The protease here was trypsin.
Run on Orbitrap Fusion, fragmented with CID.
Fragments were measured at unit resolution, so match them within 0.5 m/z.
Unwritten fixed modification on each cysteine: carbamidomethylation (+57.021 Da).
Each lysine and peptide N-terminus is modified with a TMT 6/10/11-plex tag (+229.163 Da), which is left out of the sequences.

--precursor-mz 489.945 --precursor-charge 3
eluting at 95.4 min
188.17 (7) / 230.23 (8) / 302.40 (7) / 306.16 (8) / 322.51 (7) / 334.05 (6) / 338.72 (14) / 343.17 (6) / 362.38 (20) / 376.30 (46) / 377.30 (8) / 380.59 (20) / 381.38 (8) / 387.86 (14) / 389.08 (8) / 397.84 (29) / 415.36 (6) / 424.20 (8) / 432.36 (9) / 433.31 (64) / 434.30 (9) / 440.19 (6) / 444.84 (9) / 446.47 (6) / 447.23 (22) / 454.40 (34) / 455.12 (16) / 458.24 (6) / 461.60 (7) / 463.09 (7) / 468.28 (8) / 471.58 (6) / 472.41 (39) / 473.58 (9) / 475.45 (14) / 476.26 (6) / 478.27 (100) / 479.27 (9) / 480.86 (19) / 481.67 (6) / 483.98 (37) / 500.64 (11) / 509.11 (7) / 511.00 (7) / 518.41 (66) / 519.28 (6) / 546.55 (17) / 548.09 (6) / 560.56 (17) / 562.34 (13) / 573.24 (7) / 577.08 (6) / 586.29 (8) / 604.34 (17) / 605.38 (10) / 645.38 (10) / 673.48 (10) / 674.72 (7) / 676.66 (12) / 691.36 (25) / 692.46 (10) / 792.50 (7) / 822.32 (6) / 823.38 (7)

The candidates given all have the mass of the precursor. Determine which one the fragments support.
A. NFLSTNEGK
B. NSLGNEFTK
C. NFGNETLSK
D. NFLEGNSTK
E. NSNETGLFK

NFLSTNEGK, candidate A.

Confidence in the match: confident, 99%
Peak identities: 518.41 b7^2; 433.31 y2; 376.30 y1; 483.98 parent-H2O^3; 691.36 b4; 604.34 b3; 387.86 b5-H2O^2; 338.72 y4^2; 562.34 y3; 692.46 b4 isotope; 434.30 y2 isotope; 444.84 b6-H2O^2; 377.30 y1 isotope; 792.50 b5; 415.36 y2-H2O